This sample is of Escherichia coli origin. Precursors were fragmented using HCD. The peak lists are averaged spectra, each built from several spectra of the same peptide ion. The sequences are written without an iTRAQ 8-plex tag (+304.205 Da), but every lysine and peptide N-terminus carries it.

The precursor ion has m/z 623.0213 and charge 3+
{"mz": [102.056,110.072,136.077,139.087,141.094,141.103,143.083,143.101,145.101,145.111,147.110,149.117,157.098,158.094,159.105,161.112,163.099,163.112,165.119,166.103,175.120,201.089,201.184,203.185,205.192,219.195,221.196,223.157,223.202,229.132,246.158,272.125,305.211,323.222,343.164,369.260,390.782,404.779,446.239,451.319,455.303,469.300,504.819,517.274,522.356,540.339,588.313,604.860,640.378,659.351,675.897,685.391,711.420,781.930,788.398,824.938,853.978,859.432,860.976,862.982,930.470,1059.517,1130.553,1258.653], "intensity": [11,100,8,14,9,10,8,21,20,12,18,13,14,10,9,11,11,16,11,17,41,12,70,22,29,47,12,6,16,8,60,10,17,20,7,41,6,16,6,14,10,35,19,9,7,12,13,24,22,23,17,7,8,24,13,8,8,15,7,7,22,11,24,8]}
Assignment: KAEAAEAAAAEAR 0.99
Monoisotopic mass: 1866.0420 Da | Cleavages seen: 11 of 12 | Protein match: Tol-Pal system protein TolA (tolA, P19934) | Position in protein: 196-208 | Order not shown by the fragments: A10-E11
Peak identities: 175.120 is y1+, 246.158 is y2+, 446.239 is y4+, 517.274 is y5+, 588.313 is y6+, 659.351 is y7+, 788.398 is y8+, 859.432 is y9+, 930.470 is y10+, 1059.517 is y11+, 1130.553 is y12+, 369.260 is b1++, 404.779 is b2++, 469.300 is b3++, 504.819 is b4++, 540.339 is b5++, 604.860 is b6++, 640.378 is b7++, 675.897 is b8++, 711.420 is b9++, 158.094 is y1-NH3+, 229.132 is y2-NH3+, 272.125 is internal AEA, 343.164 is internal AEAA, 102.056 is imm E, 305.211 is cleaved tag